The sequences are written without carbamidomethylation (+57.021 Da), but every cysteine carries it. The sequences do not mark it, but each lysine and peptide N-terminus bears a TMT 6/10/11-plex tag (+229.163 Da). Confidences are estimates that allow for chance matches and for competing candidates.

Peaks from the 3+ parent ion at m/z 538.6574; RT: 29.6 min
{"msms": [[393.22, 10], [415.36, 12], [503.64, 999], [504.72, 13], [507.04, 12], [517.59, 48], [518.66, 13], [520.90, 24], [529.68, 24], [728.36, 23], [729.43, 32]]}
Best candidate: CLVARPPSQK
Match probability: 0.90
Chemical formula: C65[13C]8H126N18[15N]2O18S
Bonds covered: 0 of 9
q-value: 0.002
Protein match: Amyloid beta precursor protein binding family B member 2 (Apbb2, Q9DBR4)
Organism: Mus musculus
Precursor neutral mass: 1612.950 Da
Order not shown by the fragments: C1-K10
Peak identities: nothing assigned

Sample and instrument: Sample organism: Mus musculus. The peptides come from proteins digested with trypsin. The method of fragmentation was CID. Low-resolution MS/MS; allow 0.5 m/z on fragment masses.